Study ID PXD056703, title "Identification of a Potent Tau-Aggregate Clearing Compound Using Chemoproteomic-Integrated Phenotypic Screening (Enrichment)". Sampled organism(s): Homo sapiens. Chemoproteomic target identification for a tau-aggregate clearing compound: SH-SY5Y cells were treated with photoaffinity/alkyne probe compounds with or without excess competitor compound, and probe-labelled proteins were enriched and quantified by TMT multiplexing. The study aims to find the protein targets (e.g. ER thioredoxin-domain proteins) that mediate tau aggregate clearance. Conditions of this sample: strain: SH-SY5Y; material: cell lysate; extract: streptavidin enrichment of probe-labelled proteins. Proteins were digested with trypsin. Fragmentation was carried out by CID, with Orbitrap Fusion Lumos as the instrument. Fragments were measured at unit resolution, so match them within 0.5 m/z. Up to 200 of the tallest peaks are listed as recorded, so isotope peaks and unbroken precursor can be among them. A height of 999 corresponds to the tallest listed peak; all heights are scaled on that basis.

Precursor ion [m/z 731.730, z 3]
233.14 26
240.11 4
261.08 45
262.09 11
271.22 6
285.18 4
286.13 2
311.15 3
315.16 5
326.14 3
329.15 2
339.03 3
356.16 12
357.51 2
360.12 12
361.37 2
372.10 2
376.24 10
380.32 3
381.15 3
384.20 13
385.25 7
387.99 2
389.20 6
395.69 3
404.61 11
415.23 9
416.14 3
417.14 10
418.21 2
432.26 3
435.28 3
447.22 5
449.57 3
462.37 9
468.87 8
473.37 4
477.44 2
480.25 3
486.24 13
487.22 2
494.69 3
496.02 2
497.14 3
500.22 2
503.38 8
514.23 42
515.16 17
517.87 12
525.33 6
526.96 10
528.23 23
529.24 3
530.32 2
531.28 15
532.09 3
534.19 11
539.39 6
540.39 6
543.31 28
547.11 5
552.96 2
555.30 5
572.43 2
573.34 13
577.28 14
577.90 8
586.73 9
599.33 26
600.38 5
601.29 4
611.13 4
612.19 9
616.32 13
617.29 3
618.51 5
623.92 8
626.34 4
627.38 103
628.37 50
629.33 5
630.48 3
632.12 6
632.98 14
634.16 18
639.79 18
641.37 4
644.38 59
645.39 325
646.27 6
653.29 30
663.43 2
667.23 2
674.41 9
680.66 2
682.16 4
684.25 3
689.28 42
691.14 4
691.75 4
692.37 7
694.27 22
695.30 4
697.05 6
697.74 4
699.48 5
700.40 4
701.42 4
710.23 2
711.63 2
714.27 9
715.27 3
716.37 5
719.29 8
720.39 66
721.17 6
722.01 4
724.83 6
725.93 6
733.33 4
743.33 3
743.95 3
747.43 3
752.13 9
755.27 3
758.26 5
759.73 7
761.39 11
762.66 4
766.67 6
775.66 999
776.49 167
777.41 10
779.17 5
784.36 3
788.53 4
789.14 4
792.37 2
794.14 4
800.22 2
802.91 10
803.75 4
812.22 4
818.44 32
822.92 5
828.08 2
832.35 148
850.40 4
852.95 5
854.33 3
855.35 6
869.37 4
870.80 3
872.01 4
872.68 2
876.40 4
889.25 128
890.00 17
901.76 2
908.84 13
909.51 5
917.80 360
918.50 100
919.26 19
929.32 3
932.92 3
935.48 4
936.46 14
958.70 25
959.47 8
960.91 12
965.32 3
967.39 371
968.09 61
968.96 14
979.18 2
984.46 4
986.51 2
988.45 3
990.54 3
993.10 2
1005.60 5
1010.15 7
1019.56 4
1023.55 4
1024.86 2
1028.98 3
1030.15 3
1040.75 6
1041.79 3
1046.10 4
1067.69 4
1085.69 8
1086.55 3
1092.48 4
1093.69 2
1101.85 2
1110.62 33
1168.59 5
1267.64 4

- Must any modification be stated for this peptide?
  Yes. Modification entry: a TMT 6/10/11-plex tag on K16.

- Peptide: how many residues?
  Residues: 17.

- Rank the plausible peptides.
  #1 LFVGNLPADITEDEFK(tmt)R: 99%

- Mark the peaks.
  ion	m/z
a2	233.14
b2	261.08
b6	644.38
y15+++	645.39
y16+++	694.27
y11++	775.66
y12++	832.35
y13++	889.25
y14++	917.80
y15++	967.39

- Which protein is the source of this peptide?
  Splicing factor, proline- and glutamine-rich (SFPQ, P23246), residues 299 to 315.

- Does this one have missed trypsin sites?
  The chain stayed uncut after K16, which makes 1.